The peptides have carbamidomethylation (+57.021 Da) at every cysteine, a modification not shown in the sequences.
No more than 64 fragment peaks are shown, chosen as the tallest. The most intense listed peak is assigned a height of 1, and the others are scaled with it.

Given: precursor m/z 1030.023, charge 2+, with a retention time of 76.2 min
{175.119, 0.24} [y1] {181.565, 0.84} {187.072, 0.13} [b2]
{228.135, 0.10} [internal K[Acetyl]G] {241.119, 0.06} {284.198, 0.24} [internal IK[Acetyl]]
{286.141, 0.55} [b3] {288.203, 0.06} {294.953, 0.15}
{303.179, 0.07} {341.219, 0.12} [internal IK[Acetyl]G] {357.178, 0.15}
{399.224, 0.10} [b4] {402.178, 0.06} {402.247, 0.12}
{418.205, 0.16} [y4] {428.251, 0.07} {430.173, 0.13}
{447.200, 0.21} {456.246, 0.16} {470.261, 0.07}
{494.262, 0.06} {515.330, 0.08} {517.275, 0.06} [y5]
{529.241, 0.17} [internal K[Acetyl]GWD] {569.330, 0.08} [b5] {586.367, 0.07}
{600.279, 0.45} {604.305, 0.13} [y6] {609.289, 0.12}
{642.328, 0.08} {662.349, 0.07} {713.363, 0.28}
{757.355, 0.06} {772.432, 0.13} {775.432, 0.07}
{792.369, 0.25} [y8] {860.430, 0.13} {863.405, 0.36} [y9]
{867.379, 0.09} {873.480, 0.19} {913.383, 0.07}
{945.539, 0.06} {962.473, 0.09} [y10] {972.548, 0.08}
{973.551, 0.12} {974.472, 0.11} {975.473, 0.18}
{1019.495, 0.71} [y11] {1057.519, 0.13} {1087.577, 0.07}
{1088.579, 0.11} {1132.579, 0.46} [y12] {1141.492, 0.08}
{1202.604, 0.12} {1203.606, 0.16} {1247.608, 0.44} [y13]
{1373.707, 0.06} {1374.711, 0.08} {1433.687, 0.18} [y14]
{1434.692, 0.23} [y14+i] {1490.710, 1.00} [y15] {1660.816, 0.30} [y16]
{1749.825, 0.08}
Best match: GEVIK[Acetyl]GWDIGVAGMSVGGER
ID confidence: very strong, 99%
Modified residues: acetylation on K5
Formula: C89H143N25O29S
Theoretical neutral mass: 2058.0204 Da
Intensity explained: 52%
Bond coverage: 15 of 19
From protein: Peptidyl-prolyl cis-trans isomerase (FPR3, P38911)
Location: 357-376
Protein's organism: Saccharomyces cerevisiae
Precursor neutral mass: 2058.031 Da

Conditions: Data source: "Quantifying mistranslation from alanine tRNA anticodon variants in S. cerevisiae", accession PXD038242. Taxon: Saccharomyces cerevisiae. The sample: material: cells; medium: medium lacking leucine and uracil. Protein digestion was performed with trypsin. Fragmentation: HCD; instrument: Orbitrap Eclipse.